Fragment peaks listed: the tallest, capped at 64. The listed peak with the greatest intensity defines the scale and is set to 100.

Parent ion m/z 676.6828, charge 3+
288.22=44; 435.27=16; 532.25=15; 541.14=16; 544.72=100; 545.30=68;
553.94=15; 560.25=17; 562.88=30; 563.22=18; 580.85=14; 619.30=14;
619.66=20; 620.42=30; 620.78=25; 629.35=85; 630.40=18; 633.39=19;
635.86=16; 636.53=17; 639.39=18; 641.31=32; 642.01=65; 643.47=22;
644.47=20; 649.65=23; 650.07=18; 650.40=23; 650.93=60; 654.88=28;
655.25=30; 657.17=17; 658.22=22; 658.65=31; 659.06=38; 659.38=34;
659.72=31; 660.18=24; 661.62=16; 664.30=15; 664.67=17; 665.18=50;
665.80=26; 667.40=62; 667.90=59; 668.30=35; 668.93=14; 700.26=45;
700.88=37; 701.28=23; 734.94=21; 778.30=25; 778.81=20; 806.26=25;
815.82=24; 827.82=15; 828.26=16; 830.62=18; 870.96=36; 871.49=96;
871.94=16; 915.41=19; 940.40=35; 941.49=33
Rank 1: LRFDFSHGKPVDPEDLR
Match probability: 90%
Modified residues: none
Molecular formula: C91H138N26O27
Calculated mass: 2027.0225 Da
Error: +2.0 ppm
Explained intensity: 22%
Bond coverage: 5 of 16
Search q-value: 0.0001
Measured neutral mass: 2027.027 Da
Residues whose order the peaks leave open: L1-F3, D4-H7, G8-K9, P10-D12, P13-D15, L16-R17
Peak identities:
m/z 288.22: y2
m/z 629.35: y5
m/z 940.40: y8
m/z 563.22: y10^2
m/z 806.26: y14^2
m/z 544.72: b9^2
m/z 700.26: b12^2
m/z 870.96: b15^2
m/z 532.25: y4 or b4
m/z 630.40: y5 M+1

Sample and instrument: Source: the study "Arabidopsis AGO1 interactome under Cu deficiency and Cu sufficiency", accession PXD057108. Biological source: Arabidopsis thaliana. Experimental condition: strain: Col-0; material: seedlings; time: 12 days growth; extract: Strep-Tactin affinity purification of TST-AGO1 complexes. Peptides were generated by digestion with trypsin. Mass spectrometer Orbitrap Fusion, fragmentation CID. The fragment scans are low resolution (about ±0.5 m/z).